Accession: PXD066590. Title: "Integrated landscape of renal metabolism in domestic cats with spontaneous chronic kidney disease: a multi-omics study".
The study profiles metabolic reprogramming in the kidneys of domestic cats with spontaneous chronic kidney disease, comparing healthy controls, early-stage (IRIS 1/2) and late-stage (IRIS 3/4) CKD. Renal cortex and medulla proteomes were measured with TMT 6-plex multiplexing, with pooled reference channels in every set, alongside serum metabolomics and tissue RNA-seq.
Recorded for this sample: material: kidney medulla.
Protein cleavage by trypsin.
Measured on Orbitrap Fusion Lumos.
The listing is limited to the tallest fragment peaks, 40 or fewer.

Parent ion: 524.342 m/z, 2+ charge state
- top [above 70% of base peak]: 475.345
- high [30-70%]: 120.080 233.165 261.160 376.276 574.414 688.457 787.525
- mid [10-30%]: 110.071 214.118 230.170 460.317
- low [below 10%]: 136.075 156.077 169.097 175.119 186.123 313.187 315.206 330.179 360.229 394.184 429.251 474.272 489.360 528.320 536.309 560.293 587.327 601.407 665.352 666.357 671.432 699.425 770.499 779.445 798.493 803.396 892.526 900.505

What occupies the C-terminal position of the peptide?
Lysine (K)

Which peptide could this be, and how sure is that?
FLVNVVK(tmt), 98%

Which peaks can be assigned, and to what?
y(1) 376.28, y(2) 475.35, y(3) 574.41, y(4) 688.46, y(5) 787.53, b(2) 261.16, b(3) 360.23, b(4) 474.27, y(4)-NH3 671.43, y(5)-NH3 770.50, a(2) 233.17, internal VN-CO 186.12, internal VN 214.12, internal VNV 313.19, imm(F) 120.08, tag ion 230.17